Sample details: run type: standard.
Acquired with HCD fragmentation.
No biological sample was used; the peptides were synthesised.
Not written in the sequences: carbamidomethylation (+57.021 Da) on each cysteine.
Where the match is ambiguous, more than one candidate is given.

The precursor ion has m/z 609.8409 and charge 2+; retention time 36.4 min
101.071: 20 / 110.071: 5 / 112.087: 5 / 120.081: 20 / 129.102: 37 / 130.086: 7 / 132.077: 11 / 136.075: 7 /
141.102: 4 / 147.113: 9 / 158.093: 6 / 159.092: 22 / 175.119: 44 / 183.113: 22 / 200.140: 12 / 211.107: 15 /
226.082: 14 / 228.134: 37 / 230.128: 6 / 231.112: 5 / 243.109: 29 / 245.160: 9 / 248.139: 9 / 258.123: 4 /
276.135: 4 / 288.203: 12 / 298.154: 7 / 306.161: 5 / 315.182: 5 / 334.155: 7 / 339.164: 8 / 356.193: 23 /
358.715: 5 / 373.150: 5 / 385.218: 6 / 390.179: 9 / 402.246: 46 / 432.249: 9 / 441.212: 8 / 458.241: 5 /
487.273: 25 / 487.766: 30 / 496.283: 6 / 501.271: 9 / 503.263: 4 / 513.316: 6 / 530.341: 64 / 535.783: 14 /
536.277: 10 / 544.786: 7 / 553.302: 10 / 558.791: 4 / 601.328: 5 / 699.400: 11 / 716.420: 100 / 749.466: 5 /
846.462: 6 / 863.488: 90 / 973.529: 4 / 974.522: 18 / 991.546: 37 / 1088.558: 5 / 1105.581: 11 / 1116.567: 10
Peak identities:
101.07	Q immonium
112.09	R-17 immonium
120.08	F immonium
158.09	y1-17
159.09	W immonium
175.12	y1
200.14	a2
211.11	b2-17
228.13	b2
243.11	internal NQ
248.14	internal QF-28
276.14	internal QF
288.20	y2
306.16	internal FW-28
315.18	internal WK
334.16	internal FW
339.16	b3-17
356.19	b3
358.72	y5^2
385.22	y3-17
390.18	internal NQF
402.25	y3
432.25	y6^2
487.77	y7-17^2
503.26	b4
513.32	y4-17
530.34	y4
544.79	y8-17^2
553.30	y8^2
601.33	parent-17^2
699.40	y5-17
716.42	y5
846.46	y6-17
863.49	y6
974.52	y7-17
991.55	y7
1088.56	y8-17
1105.58	y8
Best hit: LNQFWKNLR
How sure: 99%
Formula: C57H87N17O13
Theoretical neutral mass: 1217.6669 Da
Cleavages seen: 8 of 8
Residues whose order the peaks leave open: none